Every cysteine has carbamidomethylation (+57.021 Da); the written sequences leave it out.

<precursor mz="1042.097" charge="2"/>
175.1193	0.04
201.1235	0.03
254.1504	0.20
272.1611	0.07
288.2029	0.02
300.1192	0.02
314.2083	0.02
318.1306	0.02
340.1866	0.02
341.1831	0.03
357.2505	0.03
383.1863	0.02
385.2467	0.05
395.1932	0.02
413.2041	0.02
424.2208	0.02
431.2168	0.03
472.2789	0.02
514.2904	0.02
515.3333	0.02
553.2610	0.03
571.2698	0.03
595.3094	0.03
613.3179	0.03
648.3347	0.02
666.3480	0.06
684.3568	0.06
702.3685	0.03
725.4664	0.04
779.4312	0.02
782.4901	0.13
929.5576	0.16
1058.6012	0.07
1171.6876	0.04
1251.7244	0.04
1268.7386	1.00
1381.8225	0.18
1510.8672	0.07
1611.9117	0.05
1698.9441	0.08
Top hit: ASLLSTELPLEFGPLNILR [99%]
Theoretical neutral mass: 2082.1725 Da
Bonds covered: 14 of 18
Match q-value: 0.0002
Protein: Uncharacterized protein (VC_1703, Q9KRD9)
Measured neutral mass: 2082.179 Da
Stretches of unproven order: A1-L3, P14-L15, N16-I17
Matched peaks: y11 1268.74 | b3-H2O 254.15 | y12 1381.82 | y8 929.56 | y7 782.49 | y15 1698.94 | y13 1510.87 | b3 272.16 | y9 1058.60 | b7-H2O 684.36 | y14 1611.91 | b4 385.25 | y6 725.47 | y1 175.12 | y10 1171.69 | b7 702.37 | a4 357.25 | int. SL 201.12 | int. LSTE 431.22 | int. SLL 314.21 | int. STE-H2O 300.12 | y2 288.20 | y4 515.33 | int. ELP 340.19 | int. STE 318.13 | b5 472.28

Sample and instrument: The sample originates from Vibrio cholerae O1 biovar El Tor str. N16961. Sample conditions: strain: N16961; material: membrane fraction; fraction: gel band 10. Protein digestion was performed with trypsin. MS used: Orbitrap Fusion Lumos.